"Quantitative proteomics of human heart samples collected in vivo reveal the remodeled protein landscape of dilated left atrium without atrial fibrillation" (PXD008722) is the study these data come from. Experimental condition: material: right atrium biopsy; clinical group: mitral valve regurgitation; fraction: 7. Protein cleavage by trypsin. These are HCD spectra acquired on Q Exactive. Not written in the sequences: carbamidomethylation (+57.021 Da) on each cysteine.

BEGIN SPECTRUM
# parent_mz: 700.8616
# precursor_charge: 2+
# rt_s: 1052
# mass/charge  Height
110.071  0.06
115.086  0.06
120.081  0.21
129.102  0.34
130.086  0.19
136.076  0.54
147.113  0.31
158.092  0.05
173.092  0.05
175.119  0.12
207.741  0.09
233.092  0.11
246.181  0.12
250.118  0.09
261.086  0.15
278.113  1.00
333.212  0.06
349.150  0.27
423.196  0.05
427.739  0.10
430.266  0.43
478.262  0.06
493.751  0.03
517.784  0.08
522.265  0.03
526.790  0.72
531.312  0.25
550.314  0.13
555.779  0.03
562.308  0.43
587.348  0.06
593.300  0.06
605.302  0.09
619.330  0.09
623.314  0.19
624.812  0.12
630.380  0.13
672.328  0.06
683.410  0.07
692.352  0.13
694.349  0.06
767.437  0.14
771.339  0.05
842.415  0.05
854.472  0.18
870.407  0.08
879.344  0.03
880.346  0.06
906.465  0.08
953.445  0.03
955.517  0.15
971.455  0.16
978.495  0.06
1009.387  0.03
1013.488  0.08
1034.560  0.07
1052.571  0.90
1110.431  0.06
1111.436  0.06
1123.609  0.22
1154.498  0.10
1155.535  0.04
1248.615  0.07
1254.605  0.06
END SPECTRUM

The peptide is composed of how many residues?
The peptide has 13 residues.

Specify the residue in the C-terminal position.
Lysine (K)

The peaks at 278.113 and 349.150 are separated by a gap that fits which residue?
Between the peaks lies a gap of 71.037, matching alanine (A), for which the residue mass is 71.037.

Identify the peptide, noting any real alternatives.
YNAPTSHVTPSVK, firm, 99%

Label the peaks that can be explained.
{"y1": 147.113, "y2": 246.181, "y3": 333.212, "y4": 430.266, "y5": 531.312, "y6": 630.380, "y7": 767.437, "y8": 854.472, "y8 2+": 427.739, "y9": 955.517, "y9 2+": 478.262, "y10": 1052.571, "y10 2+": 526.790, "y11": 1123.609, "y11 2+": 562.308, "y12 2+": 619.330, "b2": 278.113, "b3": 349.150, "b7": 771.339, "b8": 870.407, "b9": 971.455, "b11": 1155.535, "b12": 1254.605, "y1-H2O": 129.102, "y1-NH3": 130.086, "y10-H2O": 1034.560, "y10-H2O 2+": 517.784, "b2-NH3": 261.086, "b9-H2O": 953.445, "a2": 250.118, "a8": 842.415, "precursor-NH3 2+": 692.352, "int. PTSH": 423.196, "int. PTSHV": 522.265, "int. PTSHVT": 623.314, "imm(H)": 110.071, "imm(Y)": 136.076}

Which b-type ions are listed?
b2, b3, b7, b8, b9, b11 and b12.